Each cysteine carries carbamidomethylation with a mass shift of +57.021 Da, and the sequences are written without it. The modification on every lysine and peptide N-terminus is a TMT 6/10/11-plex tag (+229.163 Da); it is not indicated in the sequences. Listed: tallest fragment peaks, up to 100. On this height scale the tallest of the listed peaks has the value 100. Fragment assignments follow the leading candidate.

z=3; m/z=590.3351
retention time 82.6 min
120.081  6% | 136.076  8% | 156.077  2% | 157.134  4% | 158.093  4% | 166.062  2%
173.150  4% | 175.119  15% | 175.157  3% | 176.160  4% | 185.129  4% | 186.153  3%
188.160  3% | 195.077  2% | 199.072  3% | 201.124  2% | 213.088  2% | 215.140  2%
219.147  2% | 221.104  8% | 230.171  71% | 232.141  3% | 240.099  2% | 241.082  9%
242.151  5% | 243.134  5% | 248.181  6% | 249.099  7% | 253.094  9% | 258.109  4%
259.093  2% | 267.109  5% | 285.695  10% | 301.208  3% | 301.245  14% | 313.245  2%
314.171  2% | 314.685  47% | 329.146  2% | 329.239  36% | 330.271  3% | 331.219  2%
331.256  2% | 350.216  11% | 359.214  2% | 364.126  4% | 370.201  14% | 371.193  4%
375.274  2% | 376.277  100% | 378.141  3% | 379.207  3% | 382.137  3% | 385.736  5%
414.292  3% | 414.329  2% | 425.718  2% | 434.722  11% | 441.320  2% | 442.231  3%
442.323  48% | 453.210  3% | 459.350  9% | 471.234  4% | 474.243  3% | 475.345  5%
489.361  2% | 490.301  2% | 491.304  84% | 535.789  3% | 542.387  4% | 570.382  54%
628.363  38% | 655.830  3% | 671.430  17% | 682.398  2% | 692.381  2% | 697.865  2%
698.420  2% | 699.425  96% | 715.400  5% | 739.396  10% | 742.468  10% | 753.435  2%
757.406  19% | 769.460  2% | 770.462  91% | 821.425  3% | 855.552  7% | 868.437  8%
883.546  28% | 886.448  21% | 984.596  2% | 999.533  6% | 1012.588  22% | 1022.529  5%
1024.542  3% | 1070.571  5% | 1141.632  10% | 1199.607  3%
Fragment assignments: 376.277 [y1], 491.304 [y2], 628.363 [y3], 314.685 [y3^2], 757.406 [y4], 379.207 [y4^2], 886.448 [y5], 999.533 [y6], 1070.571 [y7], 535.789 [y7^2], 1199.607 [y8], 329.239 [b1], 442.323 [b2], 570.382 [b3], 699.425 [b4], 770.462 [b5], 883.546 [b6], 1012.588 [b7], 1141.632 [b8], 739.396 [y4-18], 370.201 [y4-18^2], 868.437 [y5-18], 434.722 [y5-18^2], 655.830 [y9-17^2], 682.398 [b4-17], 753.435 [b5-17], 301.245 [a1], 414.329 [a2], 542.387 [a3], 671.430 [a4], 742.468 [a5], 855.552 [a6], 984.596 [a7], 157.134 [int. AL-28], 185.129 [int. AL], 215.140 [int. LE-28], 240.099 [int. QE-18], 241.082 [int. EE-18], 242.151 [int. IQ], 243.134 [int. LE], 249.099 [int. EH-18], 253.094 [int. HD], 258.109 [int. QE], 259.093 [int. EE], 267.109 [int. EH], 314.171 [int. EAL], 329.146 [int. QEA], 364.126 [int. EHD-18], 371.193 [int. IQE], 382.137 [int. EHD], 442.231 [int. IQEA], 230.171 [tag ion]
Best candidate: VIQEALEEHDK
Assignment confidence: firm, 99%
PTMs: only the fixed ones; Formula: C72[13C]8H131N17[15N]2O25; Calculated monoisotopic mass: 1767.9773 Da; Error: +3.5 ppm; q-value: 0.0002; Protein: Reticulocalbin-2 (Rcn2, Q8BP92); Location: 193-203; Organism: Mus musculus; Peptide ends: one end was not made by the enzyme; Order not shown by the fragments: none

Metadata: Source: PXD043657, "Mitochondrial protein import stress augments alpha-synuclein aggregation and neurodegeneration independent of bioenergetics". The sample originates from Mus musculus. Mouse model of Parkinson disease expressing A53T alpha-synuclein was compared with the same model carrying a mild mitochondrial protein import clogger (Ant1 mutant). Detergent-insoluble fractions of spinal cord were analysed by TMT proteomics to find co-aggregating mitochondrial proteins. Recorded for this sample: material: spinal cord, Triton X-100 insoluble fraction; extract: 0.5% Triton X-100 insoluble fraction. Digestion was done with trypsin. Data acquired on Orbitrap Fusion Lumos.